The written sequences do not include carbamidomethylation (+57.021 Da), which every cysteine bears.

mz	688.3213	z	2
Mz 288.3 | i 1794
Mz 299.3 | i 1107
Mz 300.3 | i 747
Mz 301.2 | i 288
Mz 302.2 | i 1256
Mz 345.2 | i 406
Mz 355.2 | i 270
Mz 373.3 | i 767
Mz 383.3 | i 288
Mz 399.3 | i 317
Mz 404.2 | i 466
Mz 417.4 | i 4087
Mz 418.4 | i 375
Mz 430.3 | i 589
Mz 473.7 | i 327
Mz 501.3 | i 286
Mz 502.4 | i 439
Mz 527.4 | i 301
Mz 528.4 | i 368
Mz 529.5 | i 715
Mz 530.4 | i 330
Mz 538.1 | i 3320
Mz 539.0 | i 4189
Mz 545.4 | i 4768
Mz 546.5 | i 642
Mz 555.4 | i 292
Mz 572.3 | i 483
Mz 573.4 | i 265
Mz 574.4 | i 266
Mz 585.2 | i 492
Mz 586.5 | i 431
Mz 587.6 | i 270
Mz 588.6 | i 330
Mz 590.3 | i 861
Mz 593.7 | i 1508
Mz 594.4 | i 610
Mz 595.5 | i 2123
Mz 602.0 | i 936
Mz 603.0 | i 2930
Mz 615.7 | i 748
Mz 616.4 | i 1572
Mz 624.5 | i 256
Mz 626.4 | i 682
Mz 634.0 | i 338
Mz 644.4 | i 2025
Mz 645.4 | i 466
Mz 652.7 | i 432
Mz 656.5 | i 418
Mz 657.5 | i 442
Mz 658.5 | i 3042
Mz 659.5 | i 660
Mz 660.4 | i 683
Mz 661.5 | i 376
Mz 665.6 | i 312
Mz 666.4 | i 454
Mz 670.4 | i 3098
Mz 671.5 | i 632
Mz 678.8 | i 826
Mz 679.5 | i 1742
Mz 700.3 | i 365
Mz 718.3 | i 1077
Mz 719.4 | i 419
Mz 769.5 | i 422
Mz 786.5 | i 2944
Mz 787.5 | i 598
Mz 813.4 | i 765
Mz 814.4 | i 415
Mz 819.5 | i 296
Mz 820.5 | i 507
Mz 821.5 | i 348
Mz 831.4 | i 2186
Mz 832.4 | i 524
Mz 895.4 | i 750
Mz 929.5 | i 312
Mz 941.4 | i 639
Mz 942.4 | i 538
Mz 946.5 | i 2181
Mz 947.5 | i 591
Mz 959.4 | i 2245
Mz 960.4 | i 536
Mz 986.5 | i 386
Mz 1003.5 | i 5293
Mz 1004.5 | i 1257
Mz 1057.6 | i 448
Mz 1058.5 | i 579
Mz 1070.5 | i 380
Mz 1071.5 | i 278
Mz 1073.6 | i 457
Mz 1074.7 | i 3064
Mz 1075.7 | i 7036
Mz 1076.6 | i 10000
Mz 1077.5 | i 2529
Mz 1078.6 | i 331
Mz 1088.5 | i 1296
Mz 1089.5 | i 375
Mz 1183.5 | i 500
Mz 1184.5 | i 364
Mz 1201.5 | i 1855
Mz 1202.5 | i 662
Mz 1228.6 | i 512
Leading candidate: ADDAGCQLQELR
P(correct): 0.99
Competing matches: none in contention
Modified residues: only the fixed ones; Elemental formula: C54H90N18O22S; Calculated mass: 1374.6198 Da; Precursor mass error: +6.0 ppm; Explained intensity: 51%; Cleavages seen: 10 of 11; Specificity: one end was not made by the enzyme
Annotated peaks:
m/z 288.3: y2
m/z 302.2: b3
m/z 345.2: a4
m/z 355.2: b4-H2O
m/z 373.3: b4
m/z 399.3: y3-H2O
m/z 417.4: y3
m/z 418.4: y3 isotope
m/z 430.3: b5
m/z 527.4: y4-H2O
m/z 538.1: y9^2+
m/z 545.4: y4
m/z 546.5: y4 isotope
m/z 572.3: b6-H2O
m/z 590.3: b6
m/z 595.5: y10^2+
m/z 658.5: y5
m/z 659.5: y5 isotope
m/z 679.5: parent-H2O^2+
m/z 700.3: b7-H2O
m/z 718.3: b7
m/z 719.4: b7 isotope
m/z 769.5: y6-NH3
m/z 786.5: y6
m/z 787.5: y6 isotope
m/z 813.4: b8-H2O
m/z 831.4: b8
m/z 832.4: b8 isotope
m/z 929.5: y7-NH3
m/z 941.4: b9-H2O
m/z 946.5: y7
m/z 947.5: y7 isotope
m/z 959.4: b9
m/z 960.4: b9 isotope
m/z 986.5: y8-NH3
m/z 1003.5: y8
m/z 1004.5: y8 isotope
m/z 1057.6: y9-NH3
m/z 1070.5: b10-H2O
m/z 1074.7: y9
m/z 1088.5: b10
m/z 1089.5: b10 isotope
m/z 1183.5: b11-H2O
m/z 1201.5: b11
m/z 1202.5: b11 isotope

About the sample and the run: Experimental condition: run type: standard; material: synthetic tryptic peptide pool. Which instrument and fragmentation? Orbitrap Fusion ETD and CID. Fragment masses are of low resolution, good to about 0.5 m/z. These are synthetic peptides, not a digest.